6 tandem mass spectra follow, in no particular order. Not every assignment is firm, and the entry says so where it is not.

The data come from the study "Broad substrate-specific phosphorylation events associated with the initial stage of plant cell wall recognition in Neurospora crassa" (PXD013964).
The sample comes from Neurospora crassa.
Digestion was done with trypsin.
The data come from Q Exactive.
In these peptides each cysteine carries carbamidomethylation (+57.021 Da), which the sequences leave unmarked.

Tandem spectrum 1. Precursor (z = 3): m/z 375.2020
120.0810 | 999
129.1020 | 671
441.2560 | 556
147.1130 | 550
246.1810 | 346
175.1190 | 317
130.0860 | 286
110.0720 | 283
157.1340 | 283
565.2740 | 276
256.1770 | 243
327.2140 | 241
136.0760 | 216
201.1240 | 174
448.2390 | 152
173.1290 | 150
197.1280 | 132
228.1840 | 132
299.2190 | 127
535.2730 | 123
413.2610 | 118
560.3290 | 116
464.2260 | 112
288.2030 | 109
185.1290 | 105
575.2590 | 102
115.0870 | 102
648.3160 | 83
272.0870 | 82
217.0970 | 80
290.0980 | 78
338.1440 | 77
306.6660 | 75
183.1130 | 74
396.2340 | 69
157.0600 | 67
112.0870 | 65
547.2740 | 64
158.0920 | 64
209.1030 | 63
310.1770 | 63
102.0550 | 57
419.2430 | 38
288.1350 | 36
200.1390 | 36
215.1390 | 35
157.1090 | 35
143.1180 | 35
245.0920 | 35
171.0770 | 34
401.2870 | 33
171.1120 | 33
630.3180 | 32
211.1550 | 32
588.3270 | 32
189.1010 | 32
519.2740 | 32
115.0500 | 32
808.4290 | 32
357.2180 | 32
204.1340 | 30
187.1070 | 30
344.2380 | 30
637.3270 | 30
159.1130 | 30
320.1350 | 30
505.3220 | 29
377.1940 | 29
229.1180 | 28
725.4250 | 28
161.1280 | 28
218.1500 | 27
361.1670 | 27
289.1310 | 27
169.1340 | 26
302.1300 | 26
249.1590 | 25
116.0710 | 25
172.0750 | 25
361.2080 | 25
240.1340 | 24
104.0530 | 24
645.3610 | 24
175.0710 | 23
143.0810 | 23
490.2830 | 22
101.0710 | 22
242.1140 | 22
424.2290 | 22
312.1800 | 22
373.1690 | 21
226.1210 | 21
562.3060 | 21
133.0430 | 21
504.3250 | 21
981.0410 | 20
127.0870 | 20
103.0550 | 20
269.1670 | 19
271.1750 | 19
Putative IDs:
  RVANFSSDVK at M+1	99%
Bonds covered: 8 of 9; Neutral mass: 1122.584 Da (M+1 peak); Residues the ladder does not order: R1-V2
Identified fragments: imm. R-NH3 at 112.0870 | b2-NH3++ at 120.0810 | y1-H2O at 129.1020 | y1-NH3 at 130.0860 | y1 at 147.1130 | a2 at 228.1840 | y2 at 246.1810 | b2 at 256.1770 | int SSD-H2O at 272.0870 | int SSD at 290.0980 | a3 at 299.2190 | b3 at 327.2140 | y3 at 361.2080 | a4 at 413.2610 | b4-NH3 at 424.2290 | b4 at 441.2560 | y4 at 448.2390 | y5 at 535.2730 | a5 at 560.3290 | b5 at 588.3270

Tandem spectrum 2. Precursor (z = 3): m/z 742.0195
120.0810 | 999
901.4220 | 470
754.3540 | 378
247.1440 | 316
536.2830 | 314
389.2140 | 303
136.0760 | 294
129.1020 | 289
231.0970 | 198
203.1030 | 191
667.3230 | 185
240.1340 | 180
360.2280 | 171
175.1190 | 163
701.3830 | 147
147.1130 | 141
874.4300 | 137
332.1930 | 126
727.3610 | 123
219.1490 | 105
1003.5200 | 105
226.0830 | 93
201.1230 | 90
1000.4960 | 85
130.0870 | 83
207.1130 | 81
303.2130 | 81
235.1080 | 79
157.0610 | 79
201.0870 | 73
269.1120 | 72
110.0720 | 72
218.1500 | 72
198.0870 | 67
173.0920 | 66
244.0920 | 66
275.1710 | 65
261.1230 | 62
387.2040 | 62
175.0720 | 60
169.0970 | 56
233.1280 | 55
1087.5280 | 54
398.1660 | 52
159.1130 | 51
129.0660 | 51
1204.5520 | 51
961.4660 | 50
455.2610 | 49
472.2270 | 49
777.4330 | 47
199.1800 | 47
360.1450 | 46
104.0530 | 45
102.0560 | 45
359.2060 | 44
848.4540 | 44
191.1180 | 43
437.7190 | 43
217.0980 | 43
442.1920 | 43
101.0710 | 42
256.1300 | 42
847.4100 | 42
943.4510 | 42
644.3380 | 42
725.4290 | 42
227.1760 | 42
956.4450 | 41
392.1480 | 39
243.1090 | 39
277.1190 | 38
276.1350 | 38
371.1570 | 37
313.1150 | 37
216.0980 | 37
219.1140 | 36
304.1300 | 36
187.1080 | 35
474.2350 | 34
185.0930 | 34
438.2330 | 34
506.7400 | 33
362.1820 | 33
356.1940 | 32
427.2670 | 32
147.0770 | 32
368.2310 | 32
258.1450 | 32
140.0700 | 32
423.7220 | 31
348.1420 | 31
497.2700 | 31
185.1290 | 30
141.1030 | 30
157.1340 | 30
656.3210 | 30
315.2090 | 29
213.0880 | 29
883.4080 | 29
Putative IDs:
  TEEKPAAFSSSSVFSMFGGGAK at M+2	99%
Bonds covered: 16 of 21; Neutral mass: 2223.037 Da (M+2 peak); Residues the ladder does not order: T1-E2, E3-A6
Identified fragments: int GA-CO at 101.0710 | imm. E at 102.0560 | imm. M at 104.0530 | imm. F at 120.0810 | int GA at 129.0660 | y1-H2O at 129.1020 | y1-NH3 at 130.0870 | int PA-CO at 141.1030 | int SS-CO at 147.0770 | y1 at 147.1130 | int SS-H2O at 157.0610 | int SV-CO at 159.1130 | int PA at 169.0970 | int SS at 175.0720 | int SV at 187.1080 | int AF-CO at 191.1180 | y2-NH3 at 201.1230 | a2 at 203.1030 | int FS-CO at 207.1130 | b2-H2O at 213.0880 | int FS-H2O at 217.0980 | y2 at 218.1500 | int AF at 219.1140 | int VF-CO at 219.1490 | b2 at 231.0970 | int FS at 235.1080 | int PAA at 240.1340 | int GGGA at 243.1090 | int VF at 247.1440 | y3-NH3 at 258.1450 | y3 at 275.1710 | y4 at 332.1930 | int KPAA at 368.2310 | int PAAF at 387.2040 | y5 at 389.2140 | b8++ at 437.7190 | b9-H2O++ at 472.2270 | int PAAFS at 474.2350 | y6 at 536.2830 | b6 at 656.3210 | y7 at 667.3230 | b7 at 727.3610 | y8 at 754.3540 | b8 at 874.4300 | y9-H2O at 883.4080 | y9 at 901.4220 | b9-H2O at 943.4510 | b9 at 961.4660 | y10 at 1000.4960 | y11 at 1087.5280 | b12-H2O at 1204.5520

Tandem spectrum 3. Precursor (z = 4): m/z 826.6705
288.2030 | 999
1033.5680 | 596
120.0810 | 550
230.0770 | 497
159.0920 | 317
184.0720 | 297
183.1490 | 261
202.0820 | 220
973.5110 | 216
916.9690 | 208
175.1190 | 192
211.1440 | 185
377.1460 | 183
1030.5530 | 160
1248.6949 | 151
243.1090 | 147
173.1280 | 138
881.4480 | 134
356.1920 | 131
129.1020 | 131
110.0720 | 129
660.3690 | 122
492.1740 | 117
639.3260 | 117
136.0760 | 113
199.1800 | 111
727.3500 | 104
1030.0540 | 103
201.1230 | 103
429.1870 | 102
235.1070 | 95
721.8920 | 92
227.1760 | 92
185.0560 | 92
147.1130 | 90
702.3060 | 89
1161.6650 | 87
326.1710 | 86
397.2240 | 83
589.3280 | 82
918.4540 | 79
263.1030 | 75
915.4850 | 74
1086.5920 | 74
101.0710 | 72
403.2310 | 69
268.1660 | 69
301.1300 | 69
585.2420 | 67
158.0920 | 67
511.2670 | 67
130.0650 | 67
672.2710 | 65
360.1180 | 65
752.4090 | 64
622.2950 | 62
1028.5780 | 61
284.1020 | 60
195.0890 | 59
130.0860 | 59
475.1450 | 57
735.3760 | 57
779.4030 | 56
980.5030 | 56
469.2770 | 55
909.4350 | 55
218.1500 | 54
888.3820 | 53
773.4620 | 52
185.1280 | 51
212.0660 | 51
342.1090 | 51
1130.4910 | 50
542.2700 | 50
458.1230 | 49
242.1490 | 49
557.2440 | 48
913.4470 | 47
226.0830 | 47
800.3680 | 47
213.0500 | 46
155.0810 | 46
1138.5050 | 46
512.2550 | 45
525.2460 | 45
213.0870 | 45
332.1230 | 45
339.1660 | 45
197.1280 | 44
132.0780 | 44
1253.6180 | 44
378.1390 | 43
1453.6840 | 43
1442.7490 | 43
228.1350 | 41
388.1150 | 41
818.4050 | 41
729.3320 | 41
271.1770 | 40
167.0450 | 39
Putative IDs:
  NDFDPLWNQLLIAGFDGHSKPYLASVDLR at M+2	98%
Bonds covered: 20 of 28; Neutral mass: 3302.653 Da (M+2 peak); Residues the ladder does not order: N1-D2, P5-L6, N8-Q9, G14-F15, G17-H18, P21-L23, S25-V26
Identified fragments: imm. Q at 101.0710 | imm. H at 110.0720 | imm. F at 120.0810 | imm. Y at 136.0760 | y1-NH3 at 158.0920 | imm. W at 159.0920 | y1 at 175.1190 | int PL-CO at 183.1490 | int IA at 185.1280 | int GH at 195.0890 | int LL-CO at 199.1800 | a2 at 202.0820 | int PL at 211.1440 | b2-H2O at 212.0660 | b2-NH3 at 213.0500 | int DP at 213.0870 | int LL at 227.1760 | b2 at 230.0770 | int DF-CO at 235.1070 | int QL at 242.1490 | int NQ at 243.1090 | int DF at 263.1030 | y2-NH3 at 271.1770 | y2 at 288.2030 | int WN at 301.1300 | int DPL at 326.1710 | int NQL at 356.1920 | b3-NH3 at 360.1180 | b3 at 377.1460 | int PLW at 397.2240 | y3 at 403.2310 | int WNQ at 429.1870 | int NQLL at 469.2770 | b4-NH3 at 475.1450 | b4 at 492.1740 | int PLWN at 511.2670 | int LWNQ at 542.2700 | y5 at 589.3280 | int PLWNQ at 639.3260 | y6 at 660.3690 | b6 at 702.3060 | y13++ at 721.8920 | int PLWNQL at 752.4090 | y14++ at 779.4030 | y16++ at 881.4480 | b7 at 888.3820 | y17++ at 916.9690 | y18++ at 973.5110 | y19++ at 1030.0540 | y19++ 13C at 1030.5530 | y9 at 1033.5680 | y20++ at 1086.5920 | b9 at 1130.4910 | y10 at 1161.6650 | y11 at 1248.6949

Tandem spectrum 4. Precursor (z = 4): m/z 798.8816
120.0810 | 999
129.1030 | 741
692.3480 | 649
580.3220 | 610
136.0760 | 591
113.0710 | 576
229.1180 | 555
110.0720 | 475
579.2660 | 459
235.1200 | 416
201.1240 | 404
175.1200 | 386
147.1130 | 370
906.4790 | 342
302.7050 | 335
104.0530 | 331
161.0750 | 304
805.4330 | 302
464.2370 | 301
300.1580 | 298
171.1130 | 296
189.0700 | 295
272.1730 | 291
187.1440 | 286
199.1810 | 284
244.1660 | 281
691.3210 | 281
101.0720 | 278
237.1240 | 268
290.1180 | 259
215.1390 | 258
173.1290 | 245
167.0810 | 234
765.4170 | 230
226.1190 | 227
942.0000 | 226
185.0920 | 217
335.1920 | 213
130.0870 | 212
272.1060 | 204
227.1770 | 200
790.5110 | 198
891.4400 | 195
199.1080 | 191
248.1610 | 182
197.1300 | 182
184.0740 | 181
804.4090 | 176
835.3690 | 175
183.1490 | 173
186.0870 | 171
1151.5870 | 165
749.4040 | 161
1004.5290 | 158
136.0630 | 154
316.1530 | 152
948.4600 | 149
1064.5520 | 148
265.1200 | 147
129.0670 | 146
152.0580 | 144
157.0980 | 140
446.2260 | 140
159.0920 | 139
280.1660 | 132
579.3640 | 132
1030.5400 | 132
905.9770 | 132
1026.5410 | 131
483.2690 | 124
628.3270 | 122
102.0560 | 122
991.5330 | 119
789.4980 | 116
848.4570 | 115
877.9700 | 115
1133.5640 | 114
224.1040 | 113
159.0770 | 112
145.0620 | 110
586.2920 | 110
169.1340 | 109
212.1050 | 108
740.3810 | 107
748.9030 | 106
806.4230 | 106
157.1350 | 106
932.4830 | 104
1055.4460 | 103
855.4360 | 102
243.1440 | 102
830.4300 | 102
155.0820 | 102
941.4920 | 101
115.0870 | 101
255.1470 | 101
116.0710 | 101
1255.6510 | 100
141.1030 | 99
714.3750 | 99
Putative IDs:
  GMTYT[Phospho]IDALLGQNSPTPSISGTTLLDESTK at M+1	55%
  GMTYTIDALLGQNS[Phospho]PTPSISGTTLLDESTK at M+1	15%
  GMTYTIDALLGQNSPT[Phospho]PSISGTTLLDESTK at M+1	10%
Neutral mass: 3191.497 Da (M+1 peak)
Identified fragments for the first candidate: imm. Q at 101.0720 | imm. E at 102.0560 | imm. M at 104.0530 | y2-NH3++ at 116.0710 | y1-H2O at 129.1030 | y1-NH3 at 130.0870 | imm. Y at 136.0760 | y1 at 147.1130 | a2 at 161.0750 | b2 at 189.0700 | y2 at 248.1610 | b3-H2O at 272.1060 | b3 at 290.1180 | int IDA at 300.1580 | y3 at 335.1920 | y4-H2O at 446.2260 | y4 at 464.2370 | y5 at 579.2660 | y6 at 692.3480 | y7 at 805.4330 | b8-H3PO4 at 835.3690 | y8 at 906.4790 | b9-H3PO4 at 948.4600 | y10 at 1064.5520 | y11-H2O at 1133.5640 | y11 at 1151.5870

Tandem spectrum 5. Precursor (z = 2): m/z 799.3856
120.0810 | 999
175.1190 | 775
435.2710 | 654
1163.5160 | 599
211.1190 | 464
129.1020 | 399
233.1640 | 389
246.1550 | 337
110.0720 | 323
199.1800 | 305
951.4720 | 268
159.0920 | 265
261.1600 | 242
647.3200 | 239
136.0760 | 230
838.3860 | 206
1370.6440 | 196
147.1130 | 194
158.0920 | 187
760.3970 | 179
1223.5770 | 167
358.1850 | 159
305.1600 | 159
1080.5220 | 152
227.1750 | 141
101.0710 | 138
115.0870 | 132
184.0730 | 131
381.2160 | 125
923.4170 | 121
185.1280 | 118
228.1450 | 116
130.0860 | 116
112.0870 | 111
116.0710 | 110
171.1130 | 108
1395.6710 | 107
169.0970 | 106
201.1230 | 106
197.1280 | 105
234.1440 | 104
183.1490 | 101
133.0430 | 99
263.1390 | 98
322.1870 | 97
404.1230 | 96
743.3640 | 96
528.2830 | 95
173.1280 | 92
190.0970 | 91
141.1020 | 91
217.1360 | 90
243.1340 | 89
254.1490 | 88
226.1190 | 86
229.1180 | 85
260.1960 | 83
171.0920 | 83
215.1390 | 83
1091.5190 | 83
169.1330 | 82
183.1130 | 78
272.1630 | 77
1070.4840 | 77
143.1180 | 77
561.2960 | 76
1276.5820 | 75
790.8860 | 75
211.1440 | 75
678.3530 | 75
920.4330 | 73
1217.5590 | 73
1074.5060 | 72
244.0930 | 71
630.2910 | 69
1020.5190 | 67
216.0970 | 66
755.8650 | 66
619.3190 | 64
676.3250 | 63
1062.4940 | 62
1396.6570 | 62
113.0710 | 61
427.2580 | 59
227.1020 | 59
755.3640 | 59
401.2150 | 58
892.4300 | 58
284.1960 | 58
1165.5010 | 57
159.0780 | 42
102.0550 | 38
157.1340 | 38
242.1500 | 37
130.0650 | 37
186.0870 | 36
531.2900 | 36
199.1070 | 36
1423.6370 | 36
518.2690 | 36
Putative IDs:
  ARFE[Methyl]ELCQDLFR	90%
Bonds covered: 9 of 11; Neutral mass: 1596.757 Da; Residues the ladder does not order: A1-R2, Q8-D9
Identified fragments: imm. Q at 101.0710 | imm. E at 102.0550 | imm. R-NH3 at 112.0870 | imm. F at 120.0810 | imm. C(cam) at 133.0430 | y1-NH3 at 158.0920 | y1 at 175.1190 | int DL-CO at 201.1230 | b2-NH3 at 211.1190 | int EL-CO at 215.1390 | int QD-CO at 216.0970 | b2 at 228.1450 | int DL at 229.1180 | int LF-CO at 233.1640 | int EL at 243.1340 | int QD at 244.0930 | int LF at 261.1600 | y2-NH3 at 305.1600 | y2 at 322.1870 | b3-NH3 at 358.1850 | int CQD at 404.1230 | y3 at 435.2710 | b4 at 518.2690 | a5 at 619.3190 | b5-NH3 at 630.2910 | b5 at 647.3200 | y5 at 678.3530 | b6-NH3 at 743.3640 | y11-NH3++ at 755.3640 | y11-NH3++ 13C at 755.8650 | b6 at 760.3970 | precursor-NH3++ at 790.8860 | y6 at 838.3860 | a7 at 892.4300 | b7 at 920.4330 | y7 at 951.4720 | y8-H2O at 1062.4940 | y8 at 1080.5220 | b9 at 1163.5160 | y9 at 1223.5770 | b10 at 1276.5820 | y10 at 1370.6440

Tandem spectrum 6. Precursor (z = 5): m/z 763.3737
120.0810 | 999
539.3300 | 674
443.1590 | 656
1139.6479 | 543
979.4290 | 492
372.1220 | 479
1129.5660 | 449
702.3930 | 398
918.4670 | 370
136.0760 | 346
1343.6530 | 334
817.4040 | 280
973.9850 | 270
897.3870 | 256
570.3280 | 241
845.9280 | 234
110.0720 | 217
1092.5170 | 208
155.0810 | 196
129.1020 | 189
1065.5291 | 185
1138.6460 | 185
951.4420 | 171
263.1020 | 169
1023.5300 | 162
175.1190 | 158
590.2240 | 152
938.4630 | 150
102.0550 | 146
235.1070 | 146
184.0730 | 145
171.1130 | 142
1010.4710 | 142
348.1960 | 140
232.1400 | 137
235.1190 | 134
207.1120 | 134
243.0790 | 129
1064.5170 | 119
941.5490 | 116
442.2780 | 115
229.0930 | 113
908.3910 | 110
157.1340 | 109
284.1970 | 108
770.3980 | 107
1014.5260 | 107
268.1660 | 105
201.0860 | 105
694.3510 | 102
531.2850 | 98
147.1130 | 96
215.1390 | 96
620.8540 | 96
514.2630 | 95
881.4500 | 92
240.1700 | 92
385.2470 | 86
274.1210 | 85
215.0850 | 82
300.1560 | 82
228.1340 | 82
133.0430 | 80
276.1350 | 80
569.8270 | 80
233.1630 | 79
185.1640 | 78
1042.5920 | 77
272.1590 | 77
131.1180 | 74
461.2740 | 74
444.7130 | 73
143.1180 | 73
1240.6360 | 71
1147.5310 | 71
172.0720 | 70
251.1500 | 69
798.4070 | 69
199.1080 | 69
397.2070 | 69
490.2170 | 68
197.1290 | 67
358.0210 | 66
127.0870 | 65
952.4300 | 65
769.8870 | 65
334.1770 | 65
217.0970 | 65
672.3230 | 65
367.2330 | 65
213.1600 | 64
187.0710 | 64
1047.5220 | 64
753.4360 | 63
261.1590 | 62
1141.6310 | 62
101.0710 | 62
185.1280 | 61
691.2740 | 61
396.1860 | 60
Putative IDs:
  ERLDFSCAIFDAN[Deamidated]GGLVANAPHLPVHLGSMSTCVR	65%
  ERLDFSCAIFDANGGLVANAPHLPVHLGSMSTCVR at M+1	25%
Neutral mass: 3811.832 Da
Identified fragments for the first candidate: a1 at 102.0550 | imm. H at 110.0720 | imm. F at 120.0810 | imm. C(cam) at 133.0430 | y1 at 175.1190 | int GGL at 228.1340 | int LVA at 284.1970 | b8++ at 490.2170 | b4 at 514.2630 | y12++ at 672.3230 | y15++ at 845.9280 | y16++ at 881.4500 | y8 at 897.3870 | b7 at 908.3910 | y17++ at 938.4630 | y18++ at 973.9850 | b8 at 979.4290 | y9 at 1010.4710 | y19-H2O++ at 1014.5260 | y19++ at 1023.5300 | b30+++ at 1064.5170 | b9 at 1092.5170 | y10 at 1147.5310 | y12 at 1343.6530